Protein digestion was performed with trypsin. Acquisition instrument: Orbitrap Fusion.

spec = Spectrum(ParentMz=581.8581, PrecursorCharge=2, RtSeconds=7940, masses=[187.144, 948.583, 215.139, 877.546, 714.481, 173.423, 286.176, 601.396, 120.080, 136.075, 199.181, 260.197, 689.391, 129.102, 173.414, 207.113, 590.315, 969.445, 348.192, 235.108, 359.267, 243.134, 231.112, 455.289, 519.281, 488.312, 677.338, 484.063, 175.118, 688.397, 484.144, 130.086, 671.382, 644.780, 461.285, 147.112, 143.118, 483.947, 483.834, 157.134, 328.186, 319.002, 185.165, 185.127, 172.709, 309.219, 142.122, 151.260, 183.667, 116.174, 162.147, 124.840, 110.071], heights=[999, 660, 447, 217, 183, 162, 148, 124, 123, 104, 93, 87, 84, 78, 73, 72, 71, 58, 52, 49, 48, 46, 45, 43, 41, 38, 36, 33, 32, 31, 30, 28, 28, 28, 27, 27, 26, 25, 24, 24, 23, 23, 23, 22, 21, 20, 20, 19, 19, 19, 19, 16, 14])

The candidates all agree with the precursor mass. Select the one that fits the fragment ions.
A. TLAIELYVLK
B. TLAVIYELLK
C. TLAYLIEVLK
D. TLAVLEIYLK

C, that is, TLAYLIEVLK. Matched b and y ions: 7 for A, 6 for B, 10 for C and 6 for D.

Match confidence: confident
Matched peaks:
y1 147.112
y2 260.197
y3 359.267
y4 488.312
y5 601.396
y6 714.481
y7 877.546
y8 948.583
b2 215.139
b3 286.176
y1-H2O 129.102
y1-NH3 130.086
a2 187.144
int. AY-CO 207.113
int. AY 235.108
int. IE 243.134
int. LAY 348.192
int. LIEV 455.289
int. YLIE 519.281
Y immonium 136.075